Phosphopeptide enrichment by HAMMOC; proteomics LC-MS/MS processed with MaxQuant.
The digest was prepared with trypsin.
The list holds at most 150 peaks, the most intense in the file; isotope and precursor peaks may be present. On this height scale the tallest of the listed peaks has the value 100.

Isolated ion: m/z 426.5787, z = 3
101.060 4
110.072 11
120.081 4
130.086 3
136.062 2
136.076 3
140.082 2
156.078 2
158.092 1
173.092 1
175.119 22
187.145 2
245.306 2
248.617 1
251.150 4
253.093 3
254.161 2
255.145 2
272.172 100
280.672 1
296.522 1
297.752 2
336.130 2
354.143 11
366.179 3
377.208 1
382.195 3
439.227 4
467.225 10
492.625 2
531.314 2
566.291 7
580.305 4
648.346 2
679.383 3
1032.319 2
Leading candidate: ITDHLVVIDPR (99%)
Calculated mass: 1276.7139 Da
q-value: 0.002
Order not shown by the fragments: I1-H4, V7-D9
What each peak is:
- y1+, 175.119
- y2+, 272.172
- b4+, 467.225
- b5+, 580.305
- b6+, 679.383
- y1-NH3+, 158.092
- y2-H2O+, 254.161
- y2-NH3+, 255.145
- a2+, 187.145
- a4+, 439.227
- internal HL, 251.150
- internal DH, 253.093
- internal TDH-H2O, 336.130
- internal TDH, 354.143
- internal DHL, 366.179
- imm(H), 110.072